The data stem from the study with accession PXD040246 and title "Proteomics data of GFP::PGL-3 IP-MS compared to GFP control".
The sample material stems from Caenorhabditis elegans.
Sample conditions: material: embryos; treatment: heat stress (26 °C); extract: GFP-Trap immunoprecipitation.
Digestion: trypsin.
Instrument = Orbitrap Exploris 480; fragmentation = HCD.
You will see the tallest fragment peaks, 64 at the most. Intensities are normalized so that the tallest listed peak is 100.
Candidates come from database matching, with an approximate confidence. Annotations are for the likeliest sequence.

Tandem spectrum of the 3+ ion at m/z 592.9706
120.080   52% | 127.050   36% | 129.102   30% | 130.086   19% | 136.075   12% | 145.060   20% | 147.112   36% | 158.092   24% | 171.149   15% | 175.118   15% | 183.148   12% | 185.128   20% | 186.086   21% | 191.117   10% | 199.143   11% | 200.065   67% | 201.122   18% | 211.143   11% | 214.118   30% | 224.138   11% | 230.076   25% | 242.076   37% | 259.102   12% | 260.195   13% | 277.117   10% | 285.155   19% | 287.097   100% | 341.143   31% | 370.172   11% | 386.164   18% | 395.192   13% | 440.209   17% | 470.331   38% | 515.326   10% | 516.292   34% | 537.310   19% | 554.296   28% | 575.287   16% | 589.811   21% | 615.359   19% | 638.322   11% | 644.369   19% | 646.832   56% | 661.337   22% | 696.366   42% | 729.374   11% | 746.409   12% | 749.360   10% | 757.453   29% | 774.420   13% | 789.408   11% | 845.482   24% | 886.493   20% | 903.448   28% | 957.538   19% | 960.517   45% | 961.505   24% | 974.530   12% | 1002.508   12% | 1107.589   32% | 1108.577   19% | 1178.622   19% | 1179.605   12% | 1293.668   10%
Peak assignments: 120.080 (Imm-F), 129.102 (y1-H2O), 130.086 (y1-NH3), 145.060 (a1), 147.112 (y1), 259.102 (a2), 260.195 (y2), 285.155 (int. VNA), 287.097 (b2), 386.164 (b3), 470.331 (y4), 554.296 (y9(2+)), 589.811 (y10(2+)), 638.322 (y11-NH3(2+)), 646.832 (y11(2+)), 696.366 (y12(2+)), 845.482 (y7), 960.517 (y8), 1107.589 (y9), 1178.622 (y10)
Candidates:
1. D(+57.02)NVVNAFDSC(+57.02)KPLLK: 0.60
2. (+57.02)-DNVVNAFDSC(+57.02)KPLLK: 0.15
Observed mass: 1775.890 Da